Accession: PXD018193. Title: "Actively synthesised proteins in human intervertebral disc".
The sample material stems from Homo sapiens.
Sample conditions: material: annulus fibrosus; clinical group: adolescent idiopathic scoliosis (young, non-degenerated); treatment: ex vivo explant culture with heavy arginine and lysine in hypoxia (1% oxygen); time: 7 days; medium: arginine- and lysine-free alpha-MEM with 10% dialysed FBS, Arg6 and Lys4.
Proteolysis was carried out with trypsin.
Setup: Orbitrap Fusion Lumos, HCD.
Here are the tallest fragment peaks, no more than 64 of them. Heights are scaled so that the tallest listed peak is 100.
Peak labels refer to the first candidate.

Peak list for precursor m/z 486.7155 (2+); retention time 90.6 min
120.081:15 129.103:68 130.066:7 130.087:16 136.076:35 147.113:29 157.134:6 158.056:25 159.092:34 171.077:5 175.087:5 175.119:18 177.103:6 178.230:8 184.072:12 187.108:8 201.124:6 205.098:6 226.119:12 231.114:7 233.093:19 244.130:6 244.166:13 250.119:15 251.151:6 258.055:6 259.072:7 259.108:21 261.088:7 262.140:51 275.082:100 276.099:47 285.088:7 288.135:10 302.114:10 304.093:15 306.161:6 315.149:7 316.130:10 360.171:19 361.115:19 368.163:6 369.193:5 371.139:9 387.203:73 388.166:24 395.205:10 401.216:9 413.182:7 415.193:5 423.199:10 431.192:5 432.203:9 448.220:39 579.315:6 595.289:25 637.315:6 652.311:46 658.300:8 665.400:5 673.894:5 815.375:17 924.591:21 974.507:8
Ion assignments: immonium F 120.081, y1-H2O 129.103, y1-NH3 130.087, immonium Y 136.076, y1 147.113, b1 158.056, immonium W 159.092, y2-H2O 244.130, y2 262.140, b2-NH3 304.093, b3-NH3 361.115, YGF internal 368.163, y3-NH3 431.192, y3 448.220, y4 595.289, y5 652.311, y6 815.375
What it could be:
#1 [Carbamyl]-NYGFWDK [probable]
Modified residues: carbamylation on the N-terminus
Mass error: +2.8 ppm
Matched intensity: 42%
Cleavages seen: 6 of 6
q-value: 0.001
Protein's organism: Homo sapiens